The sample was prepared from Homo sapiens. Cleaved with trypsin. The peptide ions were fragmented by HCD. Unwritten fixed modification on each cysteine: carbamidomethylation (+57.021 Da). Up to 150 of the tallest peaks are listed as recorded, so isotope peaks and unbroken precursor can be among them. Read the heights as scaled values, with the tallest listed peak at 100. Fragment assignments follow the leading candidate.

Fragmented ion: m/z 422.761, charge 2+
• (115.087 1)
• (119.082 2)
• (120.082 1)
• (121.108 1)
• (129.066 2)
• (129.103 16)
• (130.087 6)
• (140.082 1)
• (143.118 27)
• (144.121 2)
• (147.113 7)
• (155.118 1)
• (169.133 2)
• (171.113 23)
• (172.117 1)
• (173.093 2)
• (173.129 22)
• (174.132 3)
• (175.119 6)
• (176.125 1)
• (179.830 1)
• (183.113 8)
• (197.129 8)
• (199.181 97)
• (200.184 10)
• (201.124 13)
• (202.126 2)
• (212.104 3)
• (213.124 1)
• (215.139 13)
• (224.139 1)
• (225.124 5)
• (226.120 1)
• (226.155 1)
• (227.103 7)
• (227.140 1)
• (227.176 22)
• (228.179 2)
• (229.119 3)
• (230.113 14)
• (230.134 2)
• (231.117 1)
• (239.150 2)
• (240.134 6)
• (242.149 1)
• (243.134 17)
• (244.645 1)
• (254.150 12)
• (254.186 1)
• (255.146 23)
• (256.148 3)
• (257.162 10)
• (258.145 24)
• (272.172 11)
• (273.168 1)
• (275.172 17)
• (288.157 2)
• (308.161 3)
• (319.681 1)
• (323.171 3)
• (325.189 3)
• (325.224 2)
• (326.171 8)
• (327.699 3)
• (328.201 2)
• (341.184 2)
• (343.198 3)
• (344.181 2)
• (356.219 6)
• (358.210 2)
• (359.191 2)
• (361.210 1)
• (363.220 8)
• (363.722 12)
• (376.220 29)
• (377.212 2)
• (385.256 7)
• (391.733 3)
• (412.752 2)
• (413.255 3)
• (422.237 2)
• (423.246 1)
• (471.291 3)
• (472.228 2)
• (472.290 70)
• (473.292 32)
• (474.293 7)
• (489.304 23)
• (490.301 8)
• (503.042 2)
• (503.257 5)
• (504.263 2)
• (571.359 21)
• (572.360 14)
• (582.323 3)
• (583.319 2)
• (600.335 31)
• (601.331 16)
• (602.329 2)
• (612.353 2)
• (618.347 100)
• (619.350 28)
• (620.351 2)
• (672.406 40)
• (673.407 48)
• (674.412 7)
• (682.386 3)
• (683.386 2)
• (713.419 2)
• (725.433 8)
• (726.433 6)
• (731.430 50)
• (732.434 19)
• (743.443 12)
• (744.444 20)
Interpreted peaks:
* 147.113 = y1 +K
* 275.172 = y2 +Q
* 376.220 = y3 +T
* 489.304 = y4 +L
* 618.347 = y5 +E
* 731.430 = y6 +L
* 227.176 = b2 +LL
* 356.219 = b3 +E
* 129.103 = y1-H2O
* 130.087 = y1-NH3
* 257.162 = y2-H2O
* 258.145 = y2-NH3
* 358.210 = y3-H2O
* 359.191 = y3-NH3
* 471.291 = y4-H2O
* 600.335 = y5-H2O
* 713.419 = y6-H2O
* 199.181 = a2
* 197.129 = int LT-H2O
* 212.104 = int TQ-H2O
* 215.139 = int LT
* 225.124 = int LE-H2O
* 230.113 = int TQ
* 243.134 = int LE
* 325.189 = int LTQ-H2O
* 326.171 = int ELT-H2O
* 343.198 = int LTQ
* 344.181 = int ELT
* 200.184 = a2 isotope
* 228.179 = b2 isotope
* 231.117 = int TQ isotope
* 619.350 = y5 isotope
* 620.351 = y5 2nd isotope
* 732.434 = y6 isotope
Top hit: LLELTQK (prob. 0.99)
Monoisotopic mass: 843.5066 Da | Matched intensity: 50% | Backbone bonds with an ion: 6 of 6 | From protein: Transport and Golgi organization protein 1 homolog (MIA3, Q5JRA6) | Protein positions: 1626-1632 | Organism: Homo sapiens | Order not fixed by the main ion series: none